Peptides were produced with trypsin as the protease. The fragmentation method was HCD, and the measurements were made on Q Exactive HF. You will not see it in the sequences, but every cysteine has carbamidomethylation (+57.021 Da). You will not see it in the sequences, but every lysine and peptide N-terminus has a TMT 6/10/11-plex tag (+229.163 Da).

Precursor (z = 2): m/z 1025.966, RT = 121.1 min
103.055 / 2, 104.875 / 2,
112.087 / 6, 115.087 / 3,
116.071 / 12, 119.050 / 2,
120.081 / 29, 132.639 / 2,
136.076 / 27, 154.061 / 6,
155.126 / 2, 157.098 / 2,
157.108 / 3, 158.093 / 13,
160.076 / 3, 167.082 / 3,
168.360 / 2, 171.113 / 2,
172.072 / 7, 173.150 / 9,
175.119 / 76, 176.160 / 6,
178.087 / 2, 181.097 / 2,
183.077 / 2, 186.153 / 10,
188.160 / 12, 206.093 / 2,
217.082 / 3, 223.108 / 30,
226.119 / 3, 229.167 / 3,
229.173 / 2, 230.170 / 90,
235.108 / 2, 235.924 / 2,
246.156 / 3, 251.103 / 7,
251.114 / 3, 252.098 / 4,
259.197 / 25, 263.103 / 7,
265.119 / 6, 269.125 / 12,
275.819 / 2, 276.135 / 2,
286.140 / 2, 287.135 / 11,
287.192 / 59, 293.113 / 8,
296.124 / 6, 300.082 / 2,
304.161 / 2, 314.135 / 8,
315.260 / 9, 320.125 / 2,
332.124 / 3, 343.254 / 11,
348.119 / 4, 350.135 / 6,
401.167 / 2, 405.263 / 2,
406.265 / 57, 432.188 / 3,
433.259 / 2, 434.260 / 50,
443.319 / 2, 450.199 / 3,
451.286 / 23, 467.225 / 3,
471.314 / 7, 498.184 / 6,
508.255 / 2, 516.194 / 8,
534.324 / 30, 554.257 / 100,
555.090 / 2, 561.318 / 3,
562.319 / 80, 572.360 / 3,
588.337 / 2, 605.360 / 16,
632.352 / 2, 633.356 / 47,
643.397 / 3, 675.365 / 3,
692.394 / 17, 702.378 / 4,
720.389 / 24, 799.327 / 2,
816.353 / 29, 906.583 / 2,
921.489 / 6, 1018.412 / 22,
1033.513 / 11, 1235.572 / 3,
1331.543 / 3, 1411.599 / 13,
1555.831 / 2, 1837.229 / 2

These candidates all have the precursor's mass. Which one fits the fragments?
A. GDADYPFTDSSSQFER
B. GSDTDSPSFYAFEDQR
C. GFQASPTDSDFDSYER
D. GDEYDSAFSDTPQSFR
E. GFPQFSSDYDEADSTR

C.

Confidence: 99%
Fragment ions:
175.119: y1
304.161: y2
467.225: y3
554.257: y4
816.353: y6
1018.412: y8
1331.543: y11
287.192: b1
434.260: b2
562.319: b3
633.356: b4
720.389: b5
1033.513: b8
1235.572: b10
157.108: y1-H2O
158.093: y1-NH3
287.135: y2-NH3
450.199: y3-NH3
799.327: y6-NH3
702.378: b5-H2O
259.197: a1
406.265: a2
534.324: a3
605.360: a4
692.394: a5
217.082: internal TD
223.108: internal SY-CO
235.108: internal DF-CO
251.103: internal SY
263.103: internal DF
265.119: internal YE-CO
276.135: internal FQ
286.140: internal SPT
293.113: internal YE
296.124: internal PTD-H2O
314.135: internal PTD
332.124: internal SDF-H2O
350.135: internal SDF
401.167: internal SPTD
516.194: internal PTDSD
112.087: R-NH3 immonium
120.081: F immonium
136.076: Y immonium
230.170: tag ion